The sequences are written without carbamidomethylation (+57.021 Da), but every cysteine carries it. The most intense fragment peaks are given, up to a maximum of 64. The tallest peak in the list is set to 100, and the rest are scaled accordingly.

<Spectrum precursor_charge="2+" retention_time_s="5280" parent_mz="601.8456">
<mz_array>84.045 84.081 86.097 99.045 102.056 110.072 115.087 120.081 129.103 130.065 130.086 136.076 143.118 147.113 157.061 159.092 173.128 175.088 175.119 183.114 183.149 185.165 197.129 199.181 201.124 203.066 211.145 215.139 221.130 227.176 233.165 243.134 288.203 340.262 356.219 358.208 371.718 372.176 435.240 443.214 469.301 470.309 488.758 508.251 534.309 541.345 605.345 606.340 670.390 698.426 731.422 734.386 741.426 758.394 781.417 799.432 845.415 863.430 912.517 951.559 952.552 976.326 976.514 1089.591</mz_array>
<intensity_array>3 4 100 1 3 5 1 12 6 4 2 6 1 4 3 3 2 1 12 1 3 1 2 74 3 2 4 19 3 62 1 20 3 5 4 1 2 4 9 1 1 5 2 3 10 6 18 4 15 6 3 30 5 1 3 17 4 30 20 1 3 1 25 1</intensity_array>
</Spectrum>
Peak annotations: {"y1": 175.12, "y2": 288.20, "y3": 435.24, "y4": 534.31, "y5": 605.35, "y6": 734.39, "y7": 863.43, "y8": 976.51, "y8^2": 488.76, "y9": 1089.59, "b2": 227.18, "b3": 340.26, "b4": 469.30, "y4-64": 470.31, "y5-64": 541.35, "y6-64": 670.39, "y7-64": 799.43, "y7-18": 845.42, "y8-64": 912.52, "a2": 199.18, "internal LE-28": 215.14, "internal LE": 243.13, "internal LLE": 356.22, "internal LEE": 372.18, "internal LEEA": 443.21, "immonium E-18": 84.05, "immonium L/I": 86.10, "immonium E": 102.06}
Top hit: LLLEEAVM(ox)LR
Assignment confidence: 0.99
Theoretical neutral mass: 1201.6740 Da | Error: +2.2 ppm | Cleavages seen: 9 of 9 | Protein: SWI/SNF-related matrix-associated actin-dependent regulator of chromatin subfamily A-like protein 1 (SMARCAL1, Q9NZC9) | Residues: 635-644 | Taxon: Homo sapiens | Measured neutral mass: 1201.677 Da

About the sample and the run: This sample is of Homo sapiens origin. Conditions of this sample: treatment: SP1 motif DNA; method: label-free; digestion: trypsin and LysC. Cleavage enzyme: trypsin. Fragmentation = HCD.